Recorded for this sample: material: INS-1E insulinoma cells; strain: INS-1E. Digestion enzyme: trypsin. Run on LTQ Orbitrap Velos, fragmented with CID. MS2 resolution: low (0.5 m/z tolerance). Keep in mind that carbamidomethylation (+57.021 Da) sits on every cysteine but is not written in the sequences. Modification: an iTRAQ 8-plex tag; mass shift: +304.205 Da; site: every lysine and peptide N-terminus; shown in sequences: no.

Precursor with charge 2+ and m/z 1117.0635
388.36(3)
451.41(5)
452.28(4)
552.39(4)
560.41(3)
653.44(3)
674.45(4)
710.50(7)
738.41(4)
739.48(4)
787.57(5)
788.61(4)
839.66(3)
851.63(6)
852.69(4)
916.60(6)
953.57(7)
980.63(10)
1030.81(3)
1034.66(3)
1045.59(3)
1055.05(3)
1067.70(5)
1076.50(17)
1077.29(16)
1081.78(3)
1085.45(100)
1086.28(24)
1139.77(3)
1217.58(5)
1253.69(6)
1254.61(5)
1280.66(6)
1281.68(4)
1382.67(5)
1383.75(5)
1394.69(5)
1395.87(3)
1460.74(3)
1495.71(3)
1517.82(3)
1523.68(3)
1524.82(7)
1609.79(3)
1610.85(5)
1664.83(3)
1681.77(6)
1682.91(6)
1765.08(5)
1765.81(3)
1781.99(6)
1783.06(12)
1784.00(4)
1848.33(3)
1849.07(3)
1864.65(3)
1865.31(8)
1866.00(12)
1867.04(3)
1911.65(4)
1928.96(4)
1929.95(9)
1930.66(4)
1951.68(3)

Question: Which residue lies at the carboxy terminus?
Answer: It is lysine (K).

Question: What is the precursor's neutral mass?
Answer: Neutral mass: 2232.112 Da; formula: (m/z − 1.00728) × 2.

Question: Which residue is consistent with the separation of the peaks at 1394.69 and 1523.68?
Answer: Gap 128.99: glutamate (E), residue mass 129.04.

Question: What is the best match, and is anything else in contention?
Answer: {"M[+15.9949]TANLENGENEGTTK": "very high, 99%"}

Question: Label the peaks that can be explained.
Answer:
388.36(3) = ?
451.41(5) = y1
452.28(4) = b1
552.39(4) = y2
560.41(3) = ?
653.44(3) = y3
674.45(4) = ?
710.50(7) = ?
738.41(4) = b4
739.48(4) = ?
787.57(5) = ?
788.61(4) = ?
839.66(3) = y5
851.63(6) = b5
852.69(4) = b5 iso1
916.60(6) = ?
953.57(7) = y6
980.63(10) = b6
1030.81(3) = ?
1034.66(3) = ?
1045.59(3) = ?
1055.05(3) = ?
1067.70(5) = ?
1076.50(17) = b7-H2O
1077.29(16) = ?
1081.78(3) = ?
1085.45(100) = ?
1086.28(24) = ?
1139.77(3) = y8
1217.58(5) = ?
1253.69(6) = y9
1254.61(5) = y9 iso1
1280.66(6) = b9
1281.68(4) = b9 iso1
1382.67(5) = y10
1383.75(5) = y10 iso1
1394.69(5) = b10
1395.87(3) = b10 iso1
1460.74(3) = ?
1495.71(3) = ?
1517.82(3) = ?
1523.68(3) = b11
1524.82(7) = ?
1609.79(3) = y12
1610.85(5) = ?
1664.83(3) = b13-NH3
1681.77(6) = b13
1682.91(6) = b13 iso1
1765.08(5) = ?
1765.81(3) = b14-NH3
1781.99(6) = y14
1783.06(12) = b14
1784.00(4) = b14 iso1
1848.33(3) = ?
1849.07(3) = ?
1864.65(3) = ?
1865.31(8) = ?
1866.00(12) = ?
1867.04(3) = ?
1911.65(4) = ?
1928.96(4) = ?
1929.95(9) = ?
1930.66(4) = ?
1951.68(3) = ?

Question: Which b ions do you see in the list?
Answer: b1, b4, b5, b6, b9, b10, b11, b13 and b14.

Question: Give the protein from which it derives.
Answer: Band 4.1-like protein 4A (Epb41l4a, A0A0G2JW20, Rattus norvegicus), residues 396 to 410.

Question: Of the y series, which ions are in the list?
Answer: y1, y2, y3, y5, y6, y8, y9, y10, y12 and y14.

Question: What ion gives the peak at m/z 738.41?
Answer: The ion b4 gives the peak at m/z 738.41; it corresponds to the first 4 residues (MTAN), charge 1+.